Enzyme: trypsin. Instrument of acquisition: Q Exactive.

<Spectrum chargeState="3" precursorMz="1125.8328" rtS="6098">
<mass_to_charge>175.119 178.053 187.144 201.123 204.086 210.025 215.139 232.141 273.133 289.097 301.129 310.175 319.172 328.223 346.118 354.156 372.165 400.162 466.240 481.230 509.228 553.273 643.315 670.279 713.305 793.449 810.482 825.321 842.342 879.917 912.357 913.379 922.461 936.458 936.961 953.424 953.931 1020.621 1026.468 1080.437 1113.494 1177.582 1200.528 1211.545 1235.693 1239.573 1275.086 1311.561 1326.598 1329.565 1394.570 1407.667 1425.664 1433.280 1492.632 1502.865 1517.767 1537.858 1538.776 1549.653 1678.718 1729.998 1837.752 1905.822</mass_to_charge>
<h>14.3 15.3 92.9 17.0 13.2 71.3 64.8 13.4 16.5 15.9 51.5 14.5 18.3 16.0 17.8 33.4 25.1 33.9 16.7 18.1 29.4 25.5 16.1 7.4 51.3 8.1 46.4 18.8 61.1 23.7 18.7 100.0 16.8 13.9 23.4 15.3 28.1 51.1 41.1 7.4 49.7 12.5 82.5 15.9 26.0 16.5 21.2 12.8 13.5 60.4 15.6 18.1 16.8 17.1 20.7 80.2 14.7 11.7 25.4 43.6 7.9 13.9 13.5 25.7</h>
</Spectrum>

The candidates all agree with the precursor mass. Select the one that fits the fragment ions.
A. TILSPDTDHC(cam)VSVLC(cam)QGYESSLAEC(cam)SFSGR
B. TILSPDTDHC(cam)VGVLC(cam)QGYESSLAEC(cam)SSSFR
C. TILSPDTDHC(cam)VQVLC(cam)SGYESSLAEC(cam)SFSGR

A = TILSPDTDHC(cam)VSVLC(cam)QGYESSLAEC(cam)SFSGR. Matched b and y ions stand at 20 for A, 5 for B and 17 for C.

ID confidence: 99%
Fragment annotation:
y1: 175.119
a2: 187.144
internal LS: 201.123
b2: 215.139
y2: 232.141
internal C(cam)Q: 289.097
y3: 319.172
b3: 328.223
internal C(cam)QG: 346.118
y4: 466.240
y5: 553.273
y6: 713.305
y7-NH3: 825.321
y7: 842.342
y8: 913.379
y9: 1026.468
y10: 1113.494
y11: 1200.528
b11: 1239.573
y12-H2O: 1311.561
b12: 1326.598
y12: 1329.565
b13-H2O: 1407.667
b13: 1425.664
y13: 1492.632
y14: 1549.653
y16: 1837.752